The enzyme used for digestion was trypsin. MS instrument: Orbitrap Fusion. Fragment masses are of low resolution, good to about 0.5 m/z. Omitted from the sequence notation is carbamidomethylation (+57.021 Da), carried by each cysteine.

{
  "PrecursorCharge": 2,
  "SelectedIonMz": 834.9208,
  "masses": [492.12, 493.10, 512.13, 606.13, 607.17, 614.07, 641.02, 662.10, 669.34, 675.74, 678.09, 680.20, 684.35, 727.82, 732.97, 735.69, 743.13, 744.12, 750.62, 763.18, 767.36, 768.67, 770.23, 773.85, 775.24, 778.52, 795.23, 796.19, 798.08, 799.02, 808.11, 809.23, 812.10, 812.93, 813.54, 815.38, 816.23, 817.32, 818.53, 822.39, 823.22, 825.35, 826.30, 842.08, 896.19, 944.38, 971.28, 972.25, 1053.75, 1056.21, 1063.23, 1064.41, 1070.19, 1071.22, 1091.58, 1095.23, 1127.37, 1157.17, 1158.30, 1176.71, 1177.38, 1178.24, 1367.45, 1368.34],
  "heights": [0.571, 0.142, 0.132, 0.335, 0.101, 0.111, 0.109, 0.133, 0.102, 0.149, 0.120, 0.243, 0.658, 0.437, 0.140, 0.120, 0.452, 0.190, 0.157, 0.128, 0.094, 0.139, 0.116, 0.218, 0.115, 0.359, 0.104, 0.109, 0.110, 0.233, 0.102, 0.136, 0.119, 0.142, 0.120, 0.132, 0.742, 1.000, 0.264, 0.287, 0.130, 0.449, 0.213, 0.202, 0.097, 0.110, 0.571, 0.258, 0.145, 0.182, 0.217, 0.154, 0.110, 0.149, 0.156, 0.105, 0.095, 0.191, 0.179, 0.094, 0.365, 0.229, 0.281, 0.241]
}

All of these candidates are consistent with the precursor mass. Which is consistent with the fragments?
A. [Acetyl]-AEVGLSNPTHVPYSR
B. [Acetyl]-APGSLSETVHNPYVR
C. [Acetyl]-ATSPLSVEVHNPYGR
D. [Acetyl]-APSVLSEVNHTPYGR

C, sequence [Acetyl]-ATSPLSVEVHNPYGR.

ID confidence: firm, 99%
Fragment assignments: 684.35 y12(2+), 971.28 y8, 492.12 y4, 743.13 y6, 727.82 y13(2+), 1177.38 b11, 778.52 y14(2+), 606.13 y5, 1367.45 y12, 972.25 y8+i, 680.20 b7-18, 1368.34 y12+i, 1178.24 b11+i, 842.08 y7, 744.12 y6+i, 493.10 y4+i, 809.23 b8-18, 512.13 b5, 1070.19 y9, 607.17 y5+i